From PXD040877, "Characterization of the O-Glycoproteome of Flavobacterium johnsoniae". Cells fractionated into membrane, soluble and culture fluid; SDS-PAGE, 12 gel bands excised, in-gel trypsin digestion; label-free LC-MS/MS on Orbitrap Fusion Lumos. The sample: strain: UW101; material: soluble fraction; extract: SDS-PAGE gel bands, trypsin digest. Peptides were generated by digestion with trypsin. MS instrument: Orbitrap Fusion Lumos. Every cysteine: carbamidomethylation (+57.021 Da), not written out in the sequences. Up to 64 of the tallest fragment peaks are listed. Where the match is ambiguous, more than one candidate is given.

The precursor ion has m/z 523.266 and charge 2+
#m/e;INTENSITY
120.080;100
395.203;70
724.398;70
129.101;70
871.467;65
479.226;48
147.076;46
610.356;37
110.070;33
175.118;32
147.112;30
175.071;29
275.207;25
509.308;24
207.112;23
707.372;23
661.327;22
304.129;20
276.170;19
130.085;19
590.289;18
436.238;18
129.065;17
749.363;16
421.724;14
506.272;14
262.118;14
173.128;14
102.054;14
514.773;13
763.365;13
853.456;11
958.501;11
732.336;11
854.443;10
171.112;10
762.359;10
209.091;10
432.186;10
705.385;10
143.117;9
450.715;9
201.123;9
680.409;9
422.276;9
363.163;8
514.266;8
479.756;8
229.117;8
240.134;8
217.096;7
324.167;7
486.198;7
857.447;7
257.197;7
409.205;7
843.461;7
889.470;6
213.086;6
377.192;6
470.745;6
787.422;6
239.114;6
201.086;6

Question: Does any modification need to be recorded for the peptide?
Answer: No, there is none to report.

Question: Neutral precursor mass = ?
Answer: 1044.517 Da, obtained as 2 × (m/z − 1.00728).

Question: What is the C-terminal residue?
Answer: Lysine (K)

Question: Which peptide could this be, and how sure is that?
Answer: SSFNTSFKK
P(correct): 0.99

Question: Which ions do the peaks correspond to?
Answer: y1 at 147.112 | y2 at 275.207 | y3 at 422.276 | y4 at 509.308 | y5 at 610.356 | y6 at 724.398 | y7 at 871.467 | y7^2 at 436.238 | y8 at 958.501 | y8^2 at 479.756 | b2 at 175.071 | y1-H2O at 129.101 | y1-NH3 at 130.085 | y2-H2O at 257.197 | y6-NH3 at 707.372 | y7-H2O at 853.456 | y7-NH3 at 854.443 | y8-H2O^2 at 470.745 | b3-H2O at 304.129 | a2 at 147.076 | parent-H2O^2 at 514.266 | int(FN) at 262.118 | int(FK) at 276.170 | int(FNT) at 363.163 | imm F at 120.080